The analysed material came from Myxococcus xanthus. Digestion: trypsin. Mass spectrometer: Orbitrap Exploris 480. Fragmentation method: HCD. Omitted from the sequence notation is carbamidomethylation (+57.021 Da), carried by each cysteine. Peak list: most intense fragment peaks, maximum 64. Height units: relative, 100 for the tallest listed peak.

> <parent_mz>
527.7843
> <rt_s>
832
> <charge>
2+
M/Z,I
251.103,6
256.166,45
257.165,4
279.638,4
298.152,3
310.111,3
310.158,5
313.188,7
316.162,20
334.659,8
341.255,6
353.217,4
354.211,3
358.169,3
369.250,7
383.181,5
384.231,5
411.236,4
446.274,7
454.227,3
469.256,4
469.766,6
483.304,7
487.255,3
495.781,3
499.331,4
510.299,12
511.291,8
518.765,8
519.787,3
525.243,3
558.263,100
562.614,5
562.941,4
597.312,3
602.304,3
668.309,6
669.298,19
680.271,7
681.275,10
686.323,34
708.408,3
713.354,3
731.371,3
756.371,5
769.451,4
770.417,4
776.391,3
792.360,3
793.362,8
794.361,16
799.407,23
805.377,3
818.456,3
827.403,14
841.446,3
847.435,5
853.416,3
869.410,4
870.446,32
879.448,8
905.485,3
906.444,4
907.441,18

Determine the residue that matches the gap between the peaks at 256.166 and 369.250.
Observed difference: 113.084. Matching residue: leucine or isoleucine (L/I). Residue mass: 113.084.

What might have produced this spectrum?
ALALQPNDGR
Posterior probability: 0.99

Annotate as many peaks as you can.
b3 (256.166), y5++ (279.638), ALQ internal (313.188), y6-H2O++ (334.659), a4 (341.255), b4 (369.250), y5 (558.263), y6-H2O (668.309), y6-NH3 (669.298), y6 (686.323), b7 (708.408), y7 (799.407), y8-NH3 (853.416), y8 (870.446)

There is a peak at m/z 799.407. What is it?
The identity of the m/z 799.407 peak is y7: the last 7 residues (LQPNDGR), charge 1+.

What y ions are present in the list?
y5, y6, y7 and y8.